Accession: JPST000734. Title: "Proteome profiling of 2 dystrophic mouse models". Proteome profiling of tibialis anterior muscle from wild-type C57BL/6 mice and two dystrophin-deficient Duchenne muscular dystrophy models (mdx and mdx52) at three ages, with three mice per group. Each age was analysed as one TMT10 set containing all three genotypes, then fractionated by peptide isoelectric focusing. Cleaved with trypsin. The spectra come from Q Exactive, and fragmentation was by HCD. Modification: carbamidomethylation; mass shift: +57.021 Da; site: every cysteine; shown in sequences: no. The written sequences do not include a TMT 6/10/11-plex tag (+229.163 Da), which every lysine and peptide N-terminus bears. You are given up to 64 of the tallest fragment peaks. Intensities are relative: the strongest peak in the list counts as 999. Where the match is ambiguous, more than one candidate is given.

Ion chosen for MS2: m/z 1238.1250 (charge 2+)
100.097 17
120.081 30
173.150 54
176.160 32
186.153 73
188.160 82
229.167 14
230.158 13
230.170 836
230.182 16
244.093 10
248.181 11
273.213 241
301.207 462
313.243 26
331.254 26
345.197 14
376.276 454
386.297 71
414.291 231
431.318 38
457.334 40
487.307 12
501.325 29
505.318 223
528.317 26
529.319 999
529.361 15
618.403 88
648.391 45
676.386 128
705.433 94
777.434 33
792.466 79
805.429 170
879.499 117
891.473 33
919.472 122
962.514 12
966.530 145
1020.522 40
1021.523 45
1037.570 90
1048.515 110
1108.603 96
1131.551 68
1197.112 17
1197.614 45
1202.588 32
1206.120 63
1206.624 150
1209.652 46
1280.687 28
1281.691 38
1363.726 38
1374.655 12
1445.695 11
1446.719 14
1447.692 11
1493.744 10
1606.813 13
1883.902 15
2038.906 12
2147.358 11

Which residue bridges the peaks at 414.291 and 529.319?
Gap: 115.028 | Match: aspartate (D) | Residue mass: 115.027

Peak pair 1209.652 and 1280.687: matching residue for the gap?
Measured gap 71.035 versus residue mass 71.037: a match to alanine (A).

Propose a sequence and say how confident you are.
ALDFENEM(ox)ATAASSSSLEK (99%)

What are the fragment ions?
immonium F 120.081
whole tag 230.170
int. EN 244.093
a1 273.213
b1 301.207
y1 376.276
a2 386.297
b2 414.291
y2-H2O 487.307
a3 501.325
y2 505.318
b3 529.319
y3 618.403
a4 648.391
b4 676.386
y4 705.433
a5 777.434
y5 792.466
b5 805.429
y6 879.499
a6 891.473
b6 919.472
y7 966.530
a7 1020.522
a7 iso1 1021.523
y8 1037.570
b7 1048.515
y9 1108.603
b8-CH4SO 1131.551
b9-CH4SO 1202.588
precursor-CH4SO++ 1206.120
precursor-CH4SO++ iso1 1206.624
y10 1209.652
y11 1280.687
y11 iso1 1281.691
y12-CH4SO 1363.726
y14-CH4SO 1606.813

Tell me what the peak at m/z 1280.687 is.
The peak at m/z 1280.687 belongs to y11, i.e. the last 11 residues (ATAASSSSLEK), charge 1+.